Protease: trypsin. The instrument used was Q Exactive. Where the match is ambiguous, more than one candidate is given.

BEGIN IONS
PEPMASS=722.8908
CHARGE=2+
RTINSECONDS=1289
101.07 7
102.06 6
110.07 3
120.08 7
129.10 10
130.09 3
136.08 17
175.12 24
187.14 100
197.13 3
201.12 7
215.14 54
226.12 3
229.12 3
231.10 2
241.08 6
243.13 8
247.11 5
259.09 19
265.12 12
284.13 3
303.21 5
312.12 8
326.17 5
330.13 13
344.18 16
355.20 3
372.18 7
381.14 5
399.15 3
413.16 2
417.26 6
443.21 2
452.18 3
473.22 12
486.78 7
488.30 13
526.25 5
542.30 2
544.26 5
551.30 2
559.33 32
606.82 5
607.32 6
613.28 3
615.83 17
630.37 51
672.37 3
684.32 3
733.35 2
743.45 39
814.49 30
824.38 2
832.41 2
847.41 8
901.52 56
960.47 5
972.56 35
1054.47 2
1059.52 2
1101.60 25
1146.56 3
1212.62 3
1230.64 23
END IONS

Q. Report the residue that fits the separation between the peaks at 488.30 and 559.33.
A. With a residue mass of 71.04, alanine (A) matches the gap of 71.03.

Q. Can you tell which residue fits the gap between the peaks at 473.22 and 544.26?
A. Gap of 71.04 observed, consistent with residue mass 71.04 for alanine (A).

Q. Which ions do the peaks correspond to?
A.
y1 175.12
y2 303.21
y3 417.26
y4 488.30
y5 559.33
y6 630.37
y7 743.45
y8 814.49
y9 901.52
y10 972.56
y10 2+ 486.78
y11 1101.60
y11 2+ 551.30
y12 1230.64
y12 2+ 615.83
y13 2+ 672.37
b2 215.14
b3 344.18
b4 473.22
b5 544.26
y5-NH3 542.30
y12-H2O 1212.62
y12-H2O 2+ 606.82
b2-H2O 197.13
b3-H2O 326.17
b5-H2O 526.25
b6-H2O 613.28
b7-H2O 684.32
a2 187.14
int EE-CO 231.10
int EE-H2O 241.08
int LE 243.13
int EE 259.09
int EEA-H2O 312.12
int EEA 330.13
int LEE 372.18
int LEEA 443.21
E immonium 102.06
y12-H2O 2+ 13C 607.32

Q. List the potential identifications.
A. TLEEASALAAANKR, almost certain, 99%

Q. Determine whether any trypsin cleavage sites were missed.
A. Yes: after K13 (1 in all).

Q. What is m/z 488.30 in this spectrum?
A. That's y4 at m/z 488.30, in other words the last 4 residues (ANKR), charge 1+.